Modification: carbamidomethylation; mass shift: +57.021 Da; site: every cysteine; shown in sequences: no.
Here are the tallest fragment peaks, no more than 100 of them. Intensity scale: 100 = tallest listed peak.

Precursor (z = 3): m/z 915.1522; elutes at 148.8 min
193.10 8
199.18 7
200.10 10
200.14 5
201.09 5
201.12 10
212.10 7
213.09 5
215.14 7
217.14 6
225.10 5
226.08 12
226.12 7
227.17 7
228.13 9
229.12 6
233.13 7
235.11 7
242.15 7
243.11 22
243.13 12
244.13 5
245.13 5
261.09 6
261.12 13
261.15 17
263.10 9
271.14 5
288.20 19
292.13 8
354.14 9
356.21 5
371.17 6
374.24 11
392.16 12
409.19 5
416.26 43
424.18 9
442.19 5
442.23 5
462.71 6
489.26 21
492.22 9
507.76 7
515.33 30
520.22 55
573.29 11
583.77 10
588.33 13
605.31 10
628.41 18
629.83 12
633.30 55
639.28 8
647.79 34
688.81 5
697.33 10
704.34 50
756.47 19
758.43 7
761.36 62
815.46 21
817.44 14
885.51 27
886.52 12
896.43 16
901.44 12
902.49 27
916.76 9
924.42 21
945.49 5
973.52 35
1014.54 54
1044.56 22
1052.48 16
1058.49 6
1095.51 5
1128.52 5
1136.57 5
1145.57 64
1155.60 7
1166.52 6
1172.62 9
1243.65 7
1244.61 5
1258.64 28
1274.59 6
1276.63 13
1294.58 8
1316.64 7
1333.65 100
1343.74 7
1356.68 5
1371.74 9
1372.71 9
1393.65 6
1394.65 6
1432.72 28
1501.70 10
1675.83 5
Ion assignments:
261.15: y2 +NK
374.24: y3 +L
489.26: y4 +D
588.33: y5 +V
758.43: y7 +GI
815.46: y8 +G
902.49: y9 +S
973.52: y10 +A
1044.56: y11 +A
1172.62: y12 +Q
1243.65: y13 +A
901.44: b8
507.76: b9(2+) +L
573.29: b10(2+) +M
1258.64: b11 +L
629.83: b11(2+)
1371.74: b12 +L
244.13: y2-17
1155.60: y12-17
1343.74: a12
228.13: int. GGI
271.14: int. AQA
356.21: int. LLE
442.23: int. LEAQ
Proposed peptides:
- KLIDNDMALMLLEAQAASGGIVDLNK - 99%
Calculated monoisotopic mass: 2742.4296 Da
Share of listed intensity explained: 21%
Backbone bonds with an ion: 16 of 25
Source protein: Envoplakin-like (LOC115575925, A0A671U1Y1)
Position in protein: 1869-1894
Species: Sparus aurata
Precursor neutral mass: 2742.435 Da
Residues the ladder does not order: K1-A8, G20-I21, N25-K26

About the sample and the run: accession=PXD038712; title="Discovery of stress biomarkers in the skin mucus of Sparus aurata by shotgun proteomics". Source organism: Sparus aurata. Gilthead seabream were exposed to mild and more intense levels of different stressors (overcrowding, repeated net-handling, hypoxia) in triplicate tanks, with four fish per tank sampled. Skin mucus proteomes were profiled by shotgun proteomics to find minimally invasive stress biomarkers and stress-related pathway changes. Experimental condition: material: skin mucus; treatment: hypoxia. The protease used was trypsin. The measurements were made on Q Exactive.